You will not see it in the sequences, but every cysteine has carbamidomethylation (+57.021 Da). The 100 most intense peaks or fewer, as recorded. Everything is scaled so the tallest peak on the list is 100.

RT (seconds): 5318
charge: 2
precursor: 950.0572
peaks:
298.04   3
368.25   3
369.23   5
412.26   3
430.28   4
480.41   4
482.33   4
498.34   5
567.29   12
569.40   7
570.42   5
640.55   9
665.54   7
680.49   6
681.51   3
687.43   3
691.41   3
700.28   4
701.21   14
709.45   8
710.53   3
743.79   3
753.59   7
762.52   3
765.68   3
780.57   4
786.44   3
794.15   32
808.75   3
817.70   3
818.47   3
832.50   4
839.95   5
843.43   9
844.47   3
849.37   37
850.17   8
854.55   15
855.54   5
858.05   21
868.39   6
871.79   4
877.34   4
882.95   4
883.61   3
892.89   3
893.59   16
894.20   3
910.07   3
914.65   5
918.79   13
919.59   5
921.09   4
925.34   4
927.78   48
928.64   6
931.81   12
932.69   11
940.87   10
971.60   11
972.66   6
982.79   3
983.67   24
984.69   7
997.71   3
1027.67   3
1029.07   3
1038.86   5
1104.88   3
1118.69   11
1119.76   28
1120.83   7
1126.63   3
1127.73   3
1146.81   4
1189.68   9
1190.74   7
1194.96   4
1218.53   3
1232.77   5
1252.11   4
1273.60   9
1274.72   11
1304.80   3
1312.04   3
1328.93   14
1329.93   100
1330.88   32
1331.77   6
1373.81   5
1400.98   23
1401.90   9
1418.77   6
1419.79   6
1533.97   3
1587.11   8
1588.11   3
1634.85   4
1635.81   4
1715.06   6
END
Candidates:
  LAQGEAPIK[Label:13C(6)15N(2)]ETLAASLIR[Label:13C(6)15N(4)] [99%]
Mods: a heavy SILAC label on K9 and a heavy SILAC label on R18 | Chemical formula: C71[13C]12H145N17[15N]6O26 | Error: +2.2 ppm | Backbone bonds with an ion: 13 of 17 | Taxon: Staphylococcus aureus | Neutral mass: 1898.100 Da | Stretches of unproven order: A2-Q3, S15-R18
Fragment assignments: 480.41 [y4-H2O], 482.33 [b5-NH3], 498.34 [y4], 569.40 [y5], 570.42 [b6], 640.55 [y6], 665.54 [y12++], 701.21 [y13++], 753.59 [y7], 762.52 [b8-H2O], 765.68 [y14++], 780.57 [b8], 794.15 [y15++], 849.37 [y16-H2O++ or b17-H2O++], 854.55 [y8], 855.54 [y8 isotope], 858.05 [y16++ or b17++], 893.59 [y17++], 983.67 [y9], 984.69 [y9 isotope], 1027.67 [b10-H2O], 1118.69 [a11], 1119.76 [y10], 1120.83 [y10 isotope], 1146.81 [b11], 1232.77 [y11], 1329.93 [y12], 1400.98 [y13], 1401.90 [b14], 1587.11 [y15], 1588.11 [y15 isotope]

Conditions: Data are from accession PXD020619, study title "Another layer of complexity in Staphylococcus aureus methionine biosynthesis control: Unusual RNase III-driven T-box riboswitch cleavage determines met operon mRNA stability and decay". Sampled organism(s): Staphylococcus aureus subsp. aureus str. Newman. Proteins were proteolysed with trypsin. Acquired with CID fragmentation. Low-resolution MS/MS; allow 0.5 m/z on fragment masses.